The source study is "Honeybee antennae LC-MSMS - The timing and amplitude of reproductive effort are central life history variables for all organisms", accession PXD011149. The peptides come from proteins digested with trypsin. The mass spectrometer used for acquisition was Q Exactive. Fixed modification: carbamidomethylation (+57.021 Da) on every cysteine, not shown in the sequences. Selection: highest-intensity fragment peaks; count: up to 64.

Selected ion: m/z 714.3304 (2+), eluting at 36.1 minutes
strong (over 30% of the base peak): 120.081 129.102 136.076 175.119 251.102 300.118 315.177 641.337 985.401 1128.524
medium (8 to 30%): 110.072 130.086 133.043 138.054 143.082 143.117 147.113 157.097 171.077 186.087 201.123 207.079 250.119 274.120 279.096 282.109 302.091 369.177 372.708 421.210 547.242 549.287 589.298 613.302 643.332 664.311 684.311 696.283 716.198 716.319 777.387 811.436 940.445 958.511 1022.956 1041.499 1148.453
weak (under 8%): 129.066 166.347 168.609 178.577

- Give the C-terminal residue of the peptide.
  That is lysine (K).

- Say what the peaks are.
  129.102 y1-H2O, 130.086 y1-NH3, 136.076 imm(Y), 147.113 y1, 282.109 b3-H2O, 300.118 b3, 549.287 y5, 613.302 y11^2, 664.311 y6, 777.387 y7, 940.445 y8, 1041.499 y9, 1128.524 y10

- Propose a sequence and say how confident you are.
  SDPSTYLDSDSLK
Conf.: very high

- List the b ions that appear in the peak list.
  b3.

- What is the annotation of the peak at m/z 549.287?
  m/z 549.287 is y5: the last 5 residues (SDSLK), charge 1+.

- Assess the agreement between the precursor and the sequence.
  Calculated m/z: 714.3305; error: -0.1 ppm.